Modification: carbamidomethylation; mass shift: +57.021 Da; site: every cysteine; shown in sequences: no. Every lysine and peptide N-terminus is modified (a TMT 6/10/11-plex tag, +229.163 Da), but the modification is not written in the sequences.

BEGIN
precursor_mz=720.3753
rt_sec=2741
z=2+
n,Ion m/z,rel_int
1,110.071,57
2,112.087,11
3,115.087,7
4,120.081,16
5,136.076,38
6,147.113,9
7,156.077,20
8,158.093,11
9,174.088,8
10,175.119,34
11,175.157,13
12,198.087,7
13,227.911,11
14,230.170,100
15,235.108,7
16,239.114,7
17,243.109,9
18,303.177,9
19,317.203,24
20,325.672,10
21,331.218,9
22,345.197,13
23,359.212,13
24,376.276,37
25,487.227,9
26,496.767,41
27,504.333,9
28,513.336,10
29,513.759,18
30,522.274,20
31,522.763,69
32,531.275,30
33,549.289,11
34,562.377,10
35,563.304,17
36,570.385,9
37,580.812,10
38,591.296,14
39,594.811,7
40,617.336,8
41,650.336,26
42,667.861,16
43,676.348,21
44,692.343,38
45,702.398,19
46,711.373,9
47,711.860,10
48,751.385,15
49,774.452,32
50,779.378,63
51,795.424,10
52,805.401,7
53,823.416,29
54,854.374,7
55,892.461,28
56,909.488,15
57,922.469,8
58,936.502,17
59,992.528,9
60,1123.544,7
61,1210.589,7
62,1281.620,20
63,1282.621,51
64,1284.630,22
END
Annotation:
112.087  imm R-NH3
120.081  imm F
158.093  y1-NH3
175.119  y1
230.170  whole tag
303.177  y2
317.203  b1
487.227  y4-NH3
617.336  y5
676.348  b5
711.373  precursor-H2O++
711.860  precursor-NH3++
795.424  a6
805.401  b6-H2O
823.416  b6
922.469  y8
936.502  b7
1123.544  y10
Peptide candidates:
1. SSNGTFINSQR | 99%
Elemental formula: C57[13C]4H99N18[15N]O21
Calculated monoisotopic mass: 1438.7367 Da
Mass error: -0.5 ppm
Share of listed intensity explained: 27%
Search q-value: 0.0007
Taxon: Homo sapiens
Precursor neutral mass: 1438.736 Da
Order not shown by the fragments: S2-N3, G4-T5, N8-S9

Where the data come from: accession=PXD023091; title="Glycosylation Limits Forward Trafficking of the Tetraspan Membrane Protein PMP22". The specimen is from Homo sapiens. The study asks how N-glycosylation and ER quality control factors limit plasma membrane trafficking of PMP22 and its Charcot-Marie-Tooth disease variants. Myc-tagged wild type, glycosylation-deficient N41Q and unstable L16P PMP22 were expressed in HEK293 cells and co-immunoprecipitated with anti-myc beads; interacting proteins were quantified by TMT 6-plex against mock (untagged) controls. Sample conditions: strain: HEK293; material: cell lysate; treatment: anti-myc co-immunoprecipitation (PMP22 bait); extract: anti-myc immunoprecipitate; method: TMT 6-plex, MudPIT LC-MS/MS. Cleavage enzyme: trypsin. Fragment ions were generated by HCD.